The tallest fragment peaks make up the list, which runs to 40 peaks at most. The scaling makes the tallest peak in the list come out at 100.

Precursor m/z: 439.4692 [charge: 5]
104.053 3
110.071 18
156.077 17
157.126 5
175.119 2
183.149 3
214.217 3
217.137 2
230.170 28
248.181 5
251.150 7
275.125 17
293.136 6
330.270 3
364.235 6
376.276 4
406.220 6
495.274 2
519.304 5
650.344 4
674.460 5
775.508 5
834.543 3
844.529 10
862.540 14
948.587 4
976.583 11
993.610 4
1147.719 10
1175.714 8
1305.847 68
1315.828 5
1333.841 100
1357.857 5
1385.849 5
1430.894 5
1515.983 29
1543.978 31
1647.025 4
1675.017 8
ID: [TMT6plex]-SK[TMT6plex]TSNK[TMT6plex]PLMIIHH (0.99)
Modified residues: a TMT 6/10/11-plex tag on the N-terminus, a TMT 6/10/11-plex tag on K2 and a TMT 6/10/11-plex tag on K6
Chemical formula: C90[13C]12H172N23[15N]3O24S
Monoisotopic mass: 2192.3072 Da
Precursor error: +1.1 ppm
Explained intensity: 87%
Cleavages seen: 11 of 12
Protein: Anterior gradient protein 2 homolog (AGR2, O95994)
Position in protein: 65-77
Taxon: Homo sapiens
Order not shown by the fragments: S1-K2
Annotation: b6 at 1333.841, a6 at 1305.847, b8 at 1543.978, a8 at 1515.983, whole tag at 230.170, immonium H at 110.071, y2-H2O at 275.125, y1 at 156.077, b4 at 862.540, b5 at 976.583, b4-H2O at 844.529, b9 at 1675.017, internal-IH at 251.150, y2 at 293.136, y3 at 406.220, internal-IIH at 364.235, b6-H2O at 1315.828, b3 at 775.508, b2 at 674.460, b7 at 1430.894, y4 at 519.304, a5 at 948.587, a9 at 1647.025, y5 at 650.344, immonium M at 104.053, a4 at 834.543, internal-MIIH at 495.274

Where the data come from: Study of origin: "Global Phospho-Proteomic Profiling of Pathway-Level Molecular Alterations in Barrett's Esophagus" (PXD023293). Sample source (organism): Homo sapiens. Proteolytic enzyme: trypsin. MS instrument: Q Exactive HF-X. Peaks come from MaxQuant's processed lists, in which most multiply charged fragments are given as 1+.